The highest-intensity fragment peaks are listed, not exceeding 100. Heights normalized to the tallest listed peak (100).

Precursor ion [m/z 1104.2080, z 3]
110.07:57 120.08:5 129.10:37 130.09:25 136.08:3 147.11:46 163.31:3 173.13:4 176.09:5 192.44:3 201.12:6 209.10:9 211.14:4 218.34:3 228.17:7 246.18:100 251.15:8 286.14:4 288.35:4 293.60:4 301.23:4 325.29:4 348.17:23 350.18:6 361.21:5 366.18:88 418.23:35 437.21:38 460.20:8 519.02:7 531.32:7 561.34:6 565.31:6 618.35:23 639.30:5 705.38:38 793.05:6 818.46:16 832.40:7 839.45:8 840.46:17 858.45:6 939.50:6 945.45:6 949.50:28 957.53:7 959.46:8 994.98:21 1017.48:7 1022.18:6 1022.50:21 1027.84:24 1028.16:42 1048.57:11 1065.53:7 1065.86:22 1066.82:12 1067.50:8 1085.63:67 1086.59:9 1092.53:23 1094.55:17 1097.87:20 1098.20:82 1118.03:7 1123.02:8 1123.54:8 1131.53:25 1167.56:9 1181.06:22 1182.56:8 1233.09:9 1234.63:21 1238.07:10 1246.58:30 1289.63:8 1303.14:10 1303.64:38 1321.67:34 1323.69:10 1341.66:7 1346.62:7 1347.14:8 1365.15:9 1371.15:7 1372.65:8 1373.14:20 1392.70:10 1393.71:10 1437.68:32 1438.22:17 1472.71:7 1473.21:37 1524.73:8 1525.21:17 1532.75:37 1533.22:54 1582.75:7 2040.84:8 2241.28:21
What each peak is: 147.11 (y1) | 246.18 (y2) | 361.21 (y3) | 418.23 (y4) | 531.32 (y5) | 618.35 (y6) | 705.38 (y7) | 818.46 (y8) | 949.50 (y9) | 1048.57 (y10) | 1234.63 (y12) | 1321.67 (y13) | 1392.70 (y14) | 945.45 (y18^2) | 251.15 (b2) | 1303.64 (b23^2) | 1347.14 (b24^2) | 1533.22 (b28^2) | 1582.75 (b29^2) | 129.10 (y1-H2O) | 130.09 (y1-NH3) | 228.17 (y2-H2O) | 1123.02 (b20-H2O^2) | 1123.54 (b20-NH3^2) | 1238.07 (b22-H2O^2) | 1438.22 (b26-H2O^2) | 1524.73 (b28-NH3^2) | 1098.20 (p-H2O^3) | 173.13 (int. IS-CO) | 201.12 (int. IS) | 209.10 (int. HA) | 286.14 (int. GEV) | 110.07 (imm. H) | 120.08 (imm. F) | 1393.71 (y14 isotope)
Match: IHAKC(cam)ELAFLHTSHC(cam)LASGEVMISSLGDVK (confidence 90%)
Formula: C143H232N40O44S3; Calculated mass: 3309.6308 Da; Matched intensity: 45%; Source protein: Methanethiol oxidase (SELENBP1, Q13228); Species: Homo sapiens; Order taken from the database: I1-H2, A3-T12, S13-L16, G19-E20

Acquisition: The sample originates from Homo sapiens. Tandem mass spectra were obtained by HCD.